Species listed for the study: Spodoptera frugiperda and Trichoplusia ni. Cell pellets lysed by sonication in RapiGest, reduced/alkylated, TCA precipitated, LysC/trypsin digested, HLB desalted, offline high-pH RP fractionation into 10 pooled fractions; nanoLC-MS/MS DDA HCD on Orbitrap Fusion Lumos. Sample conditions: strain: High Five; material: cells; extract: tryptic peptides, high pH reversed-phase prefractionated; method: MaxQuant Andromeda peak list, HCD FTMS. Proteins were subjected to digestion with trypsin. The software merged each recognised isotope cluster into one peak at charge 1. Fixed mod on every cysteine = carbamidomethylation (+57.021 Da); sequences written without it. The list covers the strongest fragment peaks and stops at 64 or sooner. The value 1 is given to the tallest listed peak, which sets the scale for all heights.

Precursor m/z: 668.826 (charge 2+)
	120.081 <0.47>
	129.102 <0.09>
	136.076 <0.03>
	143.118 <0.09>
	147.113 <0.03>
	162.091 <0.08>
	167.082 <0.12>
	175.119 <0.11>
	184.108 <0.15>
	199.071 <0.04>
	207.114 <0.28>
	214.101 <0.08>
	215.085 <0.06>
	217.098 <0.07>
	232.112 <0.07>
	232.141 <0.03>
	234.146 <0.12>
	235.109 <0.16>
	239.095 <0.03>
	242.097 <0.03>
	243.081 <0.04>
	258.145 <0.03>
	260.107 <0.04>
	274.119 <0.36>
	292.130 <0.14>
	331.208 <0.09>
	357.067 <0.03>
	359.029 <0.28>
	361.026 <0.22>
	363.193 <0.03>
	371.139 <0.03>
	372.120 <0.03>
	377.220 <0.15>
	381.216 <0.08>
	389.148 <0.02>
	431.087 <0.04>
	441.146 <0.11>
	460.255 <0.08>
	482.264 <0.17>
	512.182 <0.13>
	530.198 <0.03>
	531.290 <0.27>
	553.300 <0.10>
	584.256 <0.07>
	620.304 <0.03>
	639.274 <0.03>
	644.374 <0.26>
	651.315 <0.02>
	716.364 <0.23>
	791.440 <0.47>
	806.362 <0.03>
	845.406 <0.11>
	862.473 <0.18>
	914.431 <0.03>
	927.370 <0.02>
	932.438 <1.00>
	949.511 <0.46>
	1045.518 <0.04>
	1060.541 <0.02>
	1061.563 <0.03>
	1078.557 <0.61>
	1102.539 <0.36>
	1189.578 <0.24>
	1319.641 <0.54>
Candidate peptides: {"FSGISEYATFSK": "99%"}
PTMs: none; Formula: C62H89N13O20; Explained intensity: 44%; Bond coverage: 11 of 11; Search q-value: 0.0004
What each peak is: imm. F = 120.08, y1-H2O = 129.10, imm. Y = 136.08, y1 = 147.11, a2 = 207.11, b2-H2O = 217.10, y2 = 234.15, b2 = 235.11, int SGI = 258.15, b3-H2O = 274.12, b3 = 292.13, y3 = 381.22, y4 = 482.26, y5 = 553.30, y6 = 716.36, y7 = 845.41, y8-H2O = 914.43, y8 = 932.44, y9 = 1045.52, y10 = 1102.54, y11 = 1189.58